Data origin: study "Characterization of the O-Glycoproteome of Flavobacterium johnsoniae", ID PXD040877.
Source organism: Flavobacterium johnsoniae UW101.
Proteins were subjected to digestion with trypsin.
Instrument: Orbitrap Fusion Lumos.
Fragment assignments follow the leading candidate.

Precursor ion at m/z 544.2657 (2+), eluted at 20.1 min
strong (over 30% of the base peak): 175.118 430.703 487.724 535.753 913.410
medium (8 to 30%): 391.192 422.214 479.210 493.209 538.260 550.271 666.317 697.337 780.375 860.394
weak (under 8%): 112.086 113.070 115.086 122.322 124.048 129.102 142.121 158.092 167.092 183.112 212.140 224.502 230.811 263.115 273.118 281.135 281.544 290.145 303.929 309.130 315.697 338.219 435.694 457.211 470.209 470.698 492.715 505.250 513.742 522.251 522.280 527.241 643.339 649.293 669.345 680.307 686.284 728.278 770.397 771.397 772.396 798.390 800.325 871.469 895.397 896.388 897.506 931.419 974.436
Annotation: immonium R-17 at 112.086, y1-17 at 158.092, y1 at 175.118, y2-17 at 273.118, internal NH[Carbamidomethyl]-28 at 281.135, y2 at 290.145, internal NH[Carbamidomethyl] at 309.130, y3 at 391.192, b3 at 422.214, y6^2+ at 430.703, b7^2+ at 457.211, internal H[Carbamidomethyl]QF at 470.209, y7-17^2+ at 479.210, y7^2+ at 487.724, a4 at 522.280, precursor-17^2+ at 535.753, y4 at 538.260, b4 at 550.271, y5-17 at 649.293, y5 at 666.317, a5 at 669.345, b5-17 at 680.307, b5 at 697.337, a6 at 770.397, b6-18 at 780.375, b6 at 798.390, y6 at 860.394, b7-18 at 895.397, b7-17 at 896.388, b7 at 913.410, y7 at 974.436
Best hit: LNH[Carbamidomethyl]QFTDR 0.90
Modifications: carbamidomethylation on H3
Molecular formula: C46H70N16O15
Calculated mass: 1086.5207 Da
Intensity explained: 80%
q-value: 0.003